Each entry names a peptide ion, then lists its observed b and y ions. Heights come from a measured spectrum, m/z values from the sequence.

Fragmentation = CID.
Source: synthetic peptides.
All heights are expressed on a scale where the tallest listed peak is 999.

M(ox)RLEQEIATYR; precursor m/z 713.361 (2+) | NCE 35
(304.144, 46) b2+;
(312.179, 6) y5++;
(337.668, 6) b5++;
(338.182, 99) y2+;
(376.701, 2) y6++;
(402.189, 9) b6++;
(417.228, 30) b3+;
(439.230, 132) y3+;
(458.731, 30) b7++;
(494.250, 54) b8++;
(505.251, 5) y8++;
(510.267, 284) y4+;
(544.774, 44) b9++;
(546.270, 414) b4+;
(623.351, 856) y5+;
(626.306, 15) b10++;
(639.844, 191) y10++;
(674.329, 115) b5+;
(752.394, 184) y6+;
(803.372, 513) b6+;
(880.452, 999) y7+;
(916.456, 220) b7+;
(987.493, 222) b8+;
(1009.495, 225) y8+;
(1088.541, 154) b9+;
(1122.579, 577) y9+;
(1251.604, 267) b10+;
(1278.680, 5) y10+

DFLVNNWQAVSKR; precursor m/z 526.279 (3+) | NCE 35
(175.119, 15) y1+;
(195.627, 1) y3++;
(245.161, 4) y4++;
(263.103, 154) b2+;
(280.679, 2) y5++;
(303.214, 2) y2+;
(344.709, 1) y6++;
(376.187, 94) b3+;
(390.246, 1) y3+;
(437.748, 6) y7++;
(475.255, 47) b4+;
(489.314, 1) y4+;
(494.770, 17) y8++;
(551.791, 288) y9++;
(560.352, 1) y5+;
(589.298, 2) b5+;
(601.325, 607) y10++;
(657.867, 999) y11++;
(688.410, 1) y6+;
(701.859, 1) b12++;
(703.341, 1) b6+;
(731.402, 6) y12++;
(889.420, 1) b7+;
(988.532, 1) y8+;
(1017.479, 1) b8+

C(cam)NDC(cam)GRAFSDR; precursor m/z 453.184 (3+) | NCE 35
(175.119, 103) y1+;
(189.093, 7) y3++;
(262.627, 20) y4++;
(275.081, 82) b2+;
(290.146, 13) y2+;
(298.145, 12) y5++;
(376.196, 44) y6++;
(377.178, 165) y3+;
(382.134, 41) b6++;
(390.108, 107) b3+;
(404.707, 237) y7++;
(417.653, 80) b7++;
(484.722, 400) y8++;
(491.187, 53) b8++;
(524.246, 75) y4+;
(534.703, 38) b9++;
(542.235, 999) y9++;
(550.138, 124) b4+;
(592.216, 170) b10++;
(595.283, 85) y5+;
(599.257, 310) y10++;
(751.385, 3) y6+;
(763.261, 7) b6+;
(808.406, 1) y7+;
(834.298, 9) b7+;
(968.437, 1) y8+;
(981.367, 3) b8+;
(1083.464, 3) y9+

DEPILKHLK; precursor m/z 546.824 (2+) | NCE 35
(245.077, 86) b2+;
(260.197, 75) y2+;
(263.179, 48) y4++;
(342.130, 62) b3+;
(376.263, 74) y6++;
(397.256, 112) y3+;
(417.229, 92) b7++;
(424.789, 999) y7++;
(455.214, 61) b4+;
(473.771, 172) b8++;
(489.311, 544) y8++;
(525.351, 670) y4+;
(568.298, 62) b5+;
(638.435, 138) y5+;
(696.393, 133) b6+;
(751.519, 81) y6+;
(833.452, 91) b7+;
(848.572, 218) y7+;
(946.536, 292) b8+;
(977.614, 10) y8+

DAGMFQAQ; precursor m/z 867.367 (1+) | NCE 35
(244.093, 4) b3+;
(346.172, 68) y3+;
(375.133, 40) b4+;
(493.241, 102) y4+;
(522.202, 94) b5+;
(624.281, 46) y5+;
(650.260, 368) b6+;
(681.302, 113) y6+;
(721.297, 999) b7+;
(752.340, 61) y7+

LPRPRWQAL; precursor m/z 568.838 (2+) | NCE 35
(203.139, 8) y2+;
(211.144, 14) b2+;
(310.703, 45) b5++;
(331.198, 5) y3+;
(337.193, 15) y5++;
(367.245, 71) b3+;
(403.743, 88) b6++;
(463.770, 92) y7++;
(467.772, 76) b7++;
(503.291, 237) b8++;
(512.296, 999) y8++;
(517.277, 23) y4+;
(620.399, 40) b5+;
(673.378, 9) y5+;
(770.431, 267) y6+;
(806.478, 6) b6+;
(926.532, 3) y7+;
(934.537, 1) b7+;
(1005.574, 6) b8+;
(1023.585, 4) y8+